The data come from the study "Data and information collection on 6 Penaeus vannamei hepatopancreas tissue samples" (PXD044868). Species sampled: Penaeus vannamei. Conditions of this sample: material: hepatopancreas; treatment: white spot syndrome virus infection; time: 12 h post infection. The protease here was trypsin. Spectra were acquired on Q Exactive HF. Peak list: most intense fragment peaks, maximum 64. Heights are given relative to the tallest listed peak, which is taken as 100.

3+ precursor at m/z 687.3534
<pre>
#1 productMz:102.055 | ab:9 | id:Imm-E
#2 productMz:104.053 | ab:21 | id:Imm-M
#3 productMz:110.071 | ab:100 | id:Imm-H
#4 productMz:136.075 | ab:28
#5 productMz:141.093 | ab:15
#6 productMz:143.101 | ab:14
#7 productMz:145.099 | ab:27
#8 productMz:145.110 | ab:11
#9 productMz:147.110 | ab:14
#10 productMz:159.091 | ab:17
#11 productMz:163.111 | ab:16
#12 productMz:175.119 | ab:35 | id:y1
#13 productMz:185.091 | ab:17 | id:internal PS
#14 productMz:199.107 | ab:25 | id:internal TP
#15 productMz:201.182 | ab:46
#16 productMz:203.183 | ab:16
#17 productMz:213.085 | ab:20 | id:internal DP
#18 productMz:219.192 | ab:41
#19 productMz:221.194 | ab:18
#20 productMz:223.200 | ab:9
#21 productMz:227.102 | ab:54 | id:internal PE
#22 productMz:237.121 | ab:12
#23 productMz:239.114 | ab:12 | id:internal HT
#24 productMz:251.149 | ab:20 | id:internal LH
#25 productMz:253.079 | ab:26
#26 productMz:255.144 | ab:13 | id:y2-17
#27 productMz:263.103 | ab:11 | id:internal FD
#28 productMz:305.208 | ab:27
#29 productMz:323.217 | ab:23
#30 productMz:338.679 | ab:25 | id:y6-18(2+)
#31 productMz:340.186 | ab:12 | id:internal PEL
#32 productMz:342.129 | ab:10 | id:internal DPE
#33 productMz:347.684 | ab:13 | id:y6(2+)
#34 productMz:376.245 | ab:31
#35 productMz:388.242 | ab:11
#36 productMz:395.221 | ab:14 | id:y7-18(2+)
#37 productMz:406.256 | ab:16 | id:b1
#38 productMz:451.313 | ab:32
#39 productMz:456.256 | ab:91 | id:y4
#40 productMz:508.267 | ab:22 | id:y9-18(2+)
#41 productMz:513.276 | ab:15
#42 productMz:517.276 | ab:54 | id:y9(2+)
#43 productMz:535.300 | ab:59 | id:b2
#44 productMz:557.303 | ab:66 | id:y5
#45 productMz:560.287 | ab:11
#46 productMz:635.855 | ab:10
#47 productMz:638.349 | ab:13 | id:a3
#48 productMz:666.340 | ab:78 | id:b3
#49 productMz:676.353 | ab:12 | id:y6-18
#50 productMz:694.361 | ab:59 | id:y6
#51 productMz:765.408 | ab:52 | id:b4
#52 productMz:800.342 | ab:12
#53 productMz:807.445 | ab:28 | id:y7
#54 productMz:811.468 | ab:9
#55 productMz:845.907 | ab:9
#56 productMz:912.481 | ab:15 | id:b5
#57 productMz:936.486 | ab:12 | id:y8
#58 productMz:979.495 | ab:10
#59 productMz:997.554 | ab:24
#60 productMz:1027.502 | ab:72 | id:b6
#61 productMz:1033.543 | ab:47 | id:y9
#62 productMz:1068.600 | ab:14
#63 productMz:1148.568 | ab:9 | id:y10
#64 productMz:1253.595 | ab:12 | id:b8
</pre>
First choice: [iTRAQ8plex]-TEMVFDPELHTPSPR (prob. 0.99)
Mods: an iTRAQ 8-plex tag on the N-terminus
Molecular formula: C84[13C]7H142N23[15N]O28S
Calculated monoisotopic mass: 2059.0351 Da
Matched intensity: 68%
Bonds covered: 12 of 14
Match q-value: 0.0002
Protein match: Uncharacterized protein (C7M84_016195, A0A423SNP5)
Protein positions: 42-56
Order taken from the database: P12-P14